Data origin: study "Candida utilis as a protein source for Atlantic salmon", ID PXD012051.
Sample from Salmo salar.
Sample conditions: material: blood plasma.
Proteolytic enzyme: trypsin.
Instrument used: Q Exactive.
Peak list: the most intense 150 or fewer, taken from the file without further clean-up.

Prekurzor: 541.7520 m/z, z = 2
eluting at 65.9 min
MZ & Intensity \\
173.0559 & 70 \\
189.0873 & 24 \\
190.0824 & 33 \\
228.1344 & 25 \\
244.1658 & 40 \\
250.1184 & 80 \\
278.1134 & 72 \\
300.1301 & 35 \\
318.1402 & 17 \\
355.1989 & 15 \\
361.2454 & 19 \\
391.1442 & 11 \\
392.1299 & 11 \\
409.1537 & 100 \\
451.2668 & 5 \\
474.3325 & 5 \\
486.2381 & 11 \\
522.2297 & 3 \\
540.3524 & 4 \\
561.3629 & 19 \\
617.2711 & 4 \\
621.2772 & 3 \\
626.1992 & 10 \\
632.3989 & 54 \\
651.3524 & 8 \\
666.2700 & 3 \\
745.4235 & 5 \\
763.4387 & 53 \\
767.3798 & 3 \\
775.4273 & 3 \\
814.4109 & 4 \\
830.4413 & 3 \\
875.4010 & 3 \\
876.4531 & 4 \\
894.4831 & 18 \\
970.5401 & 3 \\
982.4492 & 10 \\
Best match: NYMIGSVQGN
Confidence in the match: almost certain, 99%
PTMs: none
Monoisotopic mass: 1081.4862 Da
Error: +3.0 ppm
Intensity explained: 58%
Bond coverage: 4 of 9
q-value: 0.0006
Measured neutral mass: 1081.489 Da
Annotated peaks: 190.0824 y2, 318.1402 y3, 278.1134 b2, 409.1537 b3, 173.0559 y2-NH3, 300.1301 y3-H2O, 391.1442 b3-H2O, 392.1299 b3-NH3, 875.4010 b8-H2O, 250.1184 a2, 228.1344 int(VQ)